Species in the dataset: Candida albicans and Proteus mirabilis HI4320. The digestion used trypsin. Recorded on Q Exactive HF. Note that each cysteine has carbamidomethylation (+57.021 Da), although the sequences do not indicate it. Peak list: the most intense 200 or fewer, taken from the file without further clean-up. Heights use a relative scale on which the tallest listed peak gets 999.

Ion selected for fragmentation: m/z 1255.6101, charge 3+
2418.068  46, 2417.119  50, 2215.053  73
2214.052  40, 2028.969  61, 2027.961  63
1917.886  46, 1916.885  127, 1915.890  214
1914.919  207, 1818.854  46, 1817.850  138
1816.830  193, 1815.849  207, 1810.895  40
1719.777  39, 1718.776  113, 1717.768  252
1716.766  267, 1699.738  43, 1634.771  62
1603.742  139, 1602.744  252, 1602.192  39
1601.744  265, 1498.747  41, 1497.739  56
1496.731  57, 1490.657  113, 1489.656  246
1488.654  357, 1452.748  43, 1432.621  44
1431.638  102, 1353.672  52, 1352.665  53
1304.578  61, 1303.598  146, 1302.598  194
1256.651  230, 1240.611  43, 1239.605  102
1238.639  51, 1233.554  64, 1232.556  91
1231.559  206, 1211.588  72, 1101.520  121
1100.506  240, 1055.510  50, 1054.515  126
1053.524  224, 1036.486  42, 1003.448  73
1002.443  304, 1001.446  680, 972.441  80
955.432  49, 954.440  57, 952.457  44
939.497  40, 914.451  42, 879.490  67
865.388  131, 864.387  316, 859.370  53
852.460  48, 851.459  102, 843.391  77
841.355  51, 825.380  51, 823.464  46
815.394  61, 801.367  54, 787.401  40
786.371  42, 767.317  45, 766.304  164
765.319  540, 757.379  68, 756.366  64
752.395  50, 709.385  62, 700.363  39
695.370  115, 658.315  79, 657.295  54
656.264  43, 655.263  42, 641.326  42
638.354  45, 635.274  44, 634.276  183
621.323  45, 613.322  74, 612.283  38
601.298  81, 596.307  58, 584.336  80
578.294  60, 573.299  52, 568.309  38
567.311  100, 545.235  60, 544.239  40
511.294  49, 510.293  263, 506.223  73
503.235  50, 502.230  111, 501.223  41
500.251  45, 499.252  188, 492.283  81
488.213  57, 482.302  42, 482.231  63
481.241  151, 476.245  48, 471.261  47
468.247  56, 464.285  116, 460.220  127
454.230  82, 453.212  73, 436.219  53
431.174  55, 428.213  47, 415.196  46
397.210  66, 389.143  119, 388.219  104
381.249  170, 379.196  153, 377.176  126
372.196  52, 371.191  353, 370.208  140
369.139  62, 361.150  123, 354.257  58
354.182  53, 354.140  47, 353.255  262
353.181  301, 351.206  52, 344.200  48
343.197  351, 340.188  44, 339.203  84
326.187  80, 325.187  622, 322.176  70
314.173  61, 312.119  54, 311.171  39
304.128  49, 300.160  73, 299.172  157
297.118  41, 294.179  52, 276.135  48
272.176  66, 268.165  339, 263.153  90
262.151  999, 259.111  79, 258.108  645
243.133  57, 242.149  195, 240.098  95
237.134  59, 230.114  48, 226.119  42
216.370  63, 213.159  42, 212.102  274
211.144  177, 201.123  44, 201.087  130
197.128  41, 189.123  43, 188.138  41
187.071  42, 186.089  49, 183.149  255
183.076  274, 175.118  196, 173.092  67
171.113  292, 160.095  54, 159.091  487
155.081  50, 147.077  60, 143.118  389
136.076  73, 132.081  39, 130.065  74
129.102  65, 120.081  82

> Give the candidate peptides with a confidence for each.
1. EAGLQPLGIEGQGVSDWIVVDLGEAMVHVMQEDSR, probability 99%

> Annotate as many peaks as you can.
GL-28 internal at 143.118, immonium W at 159.091, immonium W 13C at 160.095, GL internal at 171.113, a2 at 173.092, y1 at 175.118, b2-18 at 183.076, PL-28 internal at 183.149, GQ internal at 186.089, EG internal at 187.071, b2 at 201.087, PL internal at 211.144, IV internal at 213.159, QP internal at 226.119, a3 at 230.114, VH internal at 237.134, b3-18 at 240.098, LQ internal at 242.149, IE internal at 243.133, b3 at 258.108, b3 13C at 259.111, y2 at 262.151, y2 13C at 263.153, PLG internal at 268.165, GLQ internal at 299.172, VVD internal at 314.173, LQP internal at 339.203, a4 at 343.197, a4 13C at 344.200, b4-18 at 353.181, b4-18 13C at 354.182, AGLQ internal at 370.208, b4 at 371.191, b4 13C at 372.196, y3 at 377.176, PLGI internal at 381.249, SDW internal at 389.143, DWI internal at 415.196, IEGQ internal at 428.213, b5-18 at 481.241, b5-17 at 482.231, y4-18 at 488.213, b5 at 499.252, b5 13C at 500.251, y8^2 at 501.223, SDWI internal at 502.230, SDWI internal 13C at 503.235, y4 at 506.223, PLGIE internal at 510.293, PLGIE internal 13C at 511.294, PLGIEG internal at 567.311, a6 at 568.309, b6-18 at 578.294, b6 at 596.307, y5 at 634.276, y5 13C at 635.274, b7 at 709.385, y6 at 765.319, y14^2 at 801.367, y7 at 864.387, y7 13C at 865.388, b9 at 879.490, y8 at 1001.446, y8 13C at 1002.443, y8 13C2 at 1003.448, y9 at 1100.506, y10 at 1231.559, y10 13C at 1232.556, y10 13C2 at 1233.554, y11 at 1302.598, y11 13C at 1303.598, y12 at 1431.638, y13 at 1488.654, y13 13C at 1489.656, y13 13C2 at 1490.657, y14 at 1601.744, y14 13C at 1602.744, y14 13C2 at 1603.742, y15-17 at 1699.738, y15 at 1716.766, y15 13C at 1717.768, y15 13C2 at 1718.776, y15 13C3 at 1719.777, y16 at 1815.849, y17 at 1914.919, y18 at 2027.961, y18 13C at 2028.969, y19 at 2214.052, y19 13C at 2215.053

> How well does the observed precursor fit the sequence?
The theoretical value, m/z 1255.6135, yields a relative error of -2.7 ppm.